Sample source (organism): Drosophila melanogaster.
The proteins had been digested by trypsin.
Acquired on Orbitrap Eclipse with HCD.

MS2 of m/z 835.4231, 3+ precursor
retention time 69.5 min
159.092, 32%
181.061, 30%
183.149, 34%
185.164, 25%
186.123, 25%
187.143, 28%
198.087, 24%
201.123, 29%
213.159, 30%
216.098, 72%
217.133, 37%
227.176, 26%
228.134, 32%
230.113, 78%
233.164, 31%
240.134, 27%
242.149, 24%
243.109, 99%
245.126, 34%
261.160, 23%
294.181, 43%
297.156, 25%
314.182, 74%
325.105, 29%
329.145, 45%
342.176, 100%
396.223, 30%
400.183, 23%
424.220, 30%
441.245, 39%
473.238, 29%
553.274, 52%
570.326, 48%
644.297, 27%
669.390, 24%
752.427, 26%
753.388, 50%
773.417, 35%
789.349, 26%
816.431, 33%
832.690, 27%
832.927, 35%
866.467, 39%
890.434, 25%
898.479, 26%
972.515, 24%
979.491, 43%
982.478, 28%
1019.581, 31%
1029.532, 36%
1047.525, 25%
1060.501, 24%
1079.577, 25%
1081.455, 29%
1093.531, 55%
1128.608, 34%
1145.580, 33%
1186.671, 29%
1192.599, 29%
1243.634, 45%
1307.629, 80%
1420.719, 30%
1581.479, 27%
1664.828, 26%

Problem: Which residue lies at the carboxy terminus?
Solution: Residue: lysine (K).

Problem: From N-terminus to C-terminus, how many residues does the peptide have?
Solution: Residue count: 22.

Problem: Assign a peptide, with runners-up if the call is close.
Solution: GANVVAVNDPFIDVNYM(ox)VYLFK (secure, 99%)

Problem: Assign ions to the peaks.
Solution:
- 243.109: b3
- 294.181: y2
- 314.182: a4
- 329.145: internal VND
- 342.176: b4
- 400.183: internal AVND
- 424.220: b5-NH3
- 441.245: b5
- 473.238: internal DPFI
- 570.326: y4
- 669.390: y5
- 752.427: y6-CH4SO
- 816.431: y6
- 832.927: y13^2
- 890.434: y14^2
- 979.491: y7
- 1029.532: y8-CH4SO
- 1093.531: y8
- 1128.608: y9-CH4SO
- 1192.599: y9
- 1243.634: y10-CH4SO
- 1307.629: y10
- 1420.719: y11
- 1664.828: y13

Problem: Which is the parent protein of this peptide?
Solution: Glyceraldehyde-3-phosphate dehydrogenase 2 (Gapdh2, P07487), residues 24 to 45.

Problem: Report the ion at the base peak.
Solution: mz=342.176; ion=b4; description=the first 4 residues (GANV), charge 1+

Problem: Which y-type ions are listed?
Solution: y2, y4, y5, y6, y7, y8, y9, y10, y11, y13 and y14.